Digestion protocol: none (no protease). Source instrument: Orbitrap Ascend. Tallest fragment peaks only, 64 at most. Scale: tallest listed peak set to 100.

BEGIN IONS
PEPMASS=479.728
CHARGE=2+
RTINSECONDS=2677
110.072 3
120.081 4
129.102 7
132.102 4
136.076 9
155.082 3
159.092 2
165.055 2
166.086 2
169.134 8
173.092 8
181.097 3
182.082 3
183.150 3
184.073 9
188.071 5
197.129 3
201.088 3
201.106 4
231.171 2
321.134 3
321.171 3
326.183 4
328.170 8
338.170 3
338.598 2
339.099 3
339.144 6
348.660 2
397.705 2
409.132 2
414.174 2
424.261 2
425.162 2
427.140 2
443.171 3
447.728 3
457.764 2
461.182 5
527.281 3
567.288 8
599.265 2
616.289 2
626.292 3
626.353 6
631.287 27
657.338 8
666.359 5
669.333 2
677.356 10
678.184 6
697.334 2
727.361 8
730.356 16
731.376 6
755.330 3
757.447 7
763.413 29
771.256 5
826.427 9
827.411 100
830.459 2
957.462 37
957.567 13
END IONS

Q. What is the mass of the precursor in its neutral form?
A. That works out to 957.441 Da: (m/z − 1.00728) × 2.

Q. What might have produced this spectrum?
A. MPVGM[Oxidation]THGL [0.99]

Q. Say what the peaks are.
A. {"110.072": "imm(H)", "132.102": "y1", "201.106": "a2", "326.183": "y3", "328.170": "b3", "443.171": "int(GM[Oxidation]TH)", "447.728": "parent-CH4SO++", "567.288": "y6-CH4SO", "631.287": "y6", "666.359": "y7-CH4SO", "730.356": "y7", "763.413": "y8-CH4SO", "827.411": "y8"}

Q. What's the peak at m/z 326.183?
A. The ion observed at m/z 326.183 is y3. It represents the last 3 residues (HGL), charge 1+.